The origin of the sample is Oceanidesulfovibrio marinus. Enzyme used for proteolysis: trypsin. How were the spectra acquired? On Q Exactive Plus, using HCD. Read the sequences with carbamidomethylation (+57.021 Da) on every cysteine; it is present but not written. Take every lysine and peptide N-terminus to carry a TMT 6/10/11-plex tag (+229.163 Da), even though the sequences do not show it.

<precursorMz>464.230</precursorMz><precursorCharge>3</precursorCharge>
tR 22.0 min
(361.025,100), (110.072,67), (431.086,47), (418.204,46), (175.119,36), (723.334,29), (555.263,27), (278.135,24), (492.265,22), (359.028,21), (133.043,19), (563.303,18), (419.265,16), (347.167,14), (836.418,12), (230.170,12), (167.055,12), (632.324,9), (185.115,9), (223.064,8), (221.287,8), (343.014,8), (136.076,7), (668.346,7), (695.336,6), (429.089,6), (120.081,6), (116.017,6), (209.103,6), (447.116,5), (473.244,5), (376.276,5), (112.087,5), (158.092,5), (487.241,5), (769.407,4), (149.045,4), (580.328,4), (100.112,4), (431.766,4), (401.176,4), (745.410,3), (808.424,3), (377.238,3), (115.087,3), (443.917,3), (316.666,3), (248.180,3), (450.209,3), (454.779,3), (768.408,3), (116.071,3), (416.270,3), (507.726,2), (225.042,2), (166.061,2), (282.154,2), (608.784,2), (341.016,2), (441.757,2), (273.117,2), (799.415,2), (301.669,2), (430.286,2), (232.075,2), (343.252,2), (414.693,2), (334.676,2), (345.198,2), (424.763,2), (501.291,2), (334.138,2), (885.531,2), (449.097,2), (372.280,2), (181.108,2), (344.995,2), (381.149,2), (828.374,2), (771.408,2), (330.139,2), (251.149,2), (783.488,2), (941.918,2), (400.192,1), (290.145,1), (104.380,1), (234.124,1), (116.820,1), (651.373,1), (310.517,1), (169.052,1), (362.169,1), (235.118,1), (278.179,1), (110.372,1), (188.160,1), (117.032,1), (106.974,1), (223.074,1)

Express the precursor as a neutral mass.
In daltons, 1389.668, from (m/z − 1.00728) × 3.

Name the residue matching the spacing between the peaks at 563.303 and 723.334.
Between the peaks lies a gap of 160.031, matching cysteine (C) with carbamidomethylation, for which the residue mass is 160.031.

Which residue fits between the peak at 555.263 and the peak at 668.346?
That is a gap of 113.083, so it matches leucine or isoleucine (L/I) (residue mass 113.084).

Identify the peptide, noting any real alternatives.
FN(deam)ACLHAGDR
Assignment confidence: 99%

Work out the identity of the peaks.
110.072 → Imm-H
112.087 → Imm-R-NH3
120.081 → Imm-F
133.043 → Imm-C(cam)
158.092 → y1-NH3
175.119 → y1
181.108 → internal HA-CO
209.103 → internal HA
230.170 → cleaved tag
232.075 → internal AC
251.149 → internal LH
273.117 → y2-NH3
278.135 → y5++
290.145 → y2
330.139 → y3-NH3
334.676 → y6++
347.167 → y3
377.238 → b1
381.149 → internal HAGD
400.192 → y4-H2O
401.176 → y4-NH3
414.693 → y7++
418.204 → y4
450.209 → y8++
487.241 → b6++
492.265 → b2
507.726 → y9++
555.263 → y5
563.303 → b3
608.784 → b9++
668.346 → y6
695.336 → a4
723.334 → b4
808.424 → a5
828.374 → y7
836.418 → b5

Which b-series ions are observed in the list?
b1, b2, b3, b4, b5, b6 and b9.